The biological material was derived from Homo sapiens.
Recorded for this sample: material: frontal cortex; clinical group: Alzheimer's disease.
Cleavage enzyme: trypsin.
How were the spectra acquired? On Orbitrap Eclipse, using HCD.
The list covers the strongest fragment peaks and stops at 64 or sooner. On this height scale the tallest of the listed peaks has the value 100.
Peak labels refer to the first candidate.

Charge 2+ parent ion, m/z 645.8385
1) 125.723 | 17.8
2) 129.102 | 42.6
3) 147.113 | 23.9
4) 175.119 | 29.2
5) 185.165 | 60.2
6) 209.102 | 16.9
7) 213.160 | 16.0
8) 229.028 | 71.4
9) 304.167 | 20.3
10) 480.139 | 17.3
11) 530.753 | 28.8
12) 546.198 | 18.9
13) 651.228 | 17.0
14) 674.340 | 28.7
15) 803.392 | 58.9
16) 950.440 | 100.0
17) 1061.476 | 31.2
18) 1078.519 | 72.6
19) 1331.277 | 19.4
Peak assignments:
- y1, 175.12
- y6, 803.39
- y8, 1078.52
- b2, 213.16
- y8-H2O 2+, 530.75
- a2, 185.17
Candidate: LVQFEQEIER - confident, 99%
PTMs: none
Chemical formula: C57H91N15O19
Precursor error: +0.7 ppm
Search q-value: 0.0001
Taxon: Homo sapiens
Observed mass: 1289.662 Da